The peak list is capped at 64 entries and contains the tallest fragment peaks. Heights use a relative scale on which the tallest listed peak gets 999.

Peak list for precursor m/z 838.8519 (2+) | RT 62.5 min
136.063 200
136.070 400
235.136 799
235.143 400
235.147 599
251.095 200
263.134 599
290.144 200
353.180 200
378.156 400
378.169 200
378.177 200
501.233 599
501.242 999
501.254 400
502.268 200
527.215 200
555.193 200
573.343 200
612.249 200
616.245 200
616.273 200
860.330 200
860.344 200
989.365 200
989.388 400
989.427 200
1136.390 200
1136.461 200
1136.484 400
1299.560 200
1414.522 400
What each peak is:
| m/z | ion |
|---|---|
| 235.143 | a2 |
| 263.134 | b2 |
| 290.144 | y2 |
| 378.169 | b3 |
| 501.242 | y4 |
| 616.273 | y5 |
| 860.344 | y7 |
| 989.388 | y8 |
| 1136.461 | y9 |
| 1414.522 | y11 |
Candidates:
1. YVDYFEEDDPNDR	99%
Modified residues: none; Chemical formula: C73H97N17O29; Calculated monoisotopic mass: 1675.6638 Da; Bonds covered: 8 of 12; Observed mass: 1675.689 Da

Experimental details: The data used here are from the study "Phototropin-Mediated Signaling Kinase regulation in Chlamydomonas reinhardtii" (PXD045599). Source organism: Chlamydomonas reinhardtii. Phosphoproteomics of Chlamydomonas reinhardtii wild type and phototropin mutant cells to find kinases in the phototropin signaling pathway. Cells were dark acclimated and then exposed to blue light. The peptides come from proteins digested with trypsin. Mass spectrometer used: TripleTOF 5600.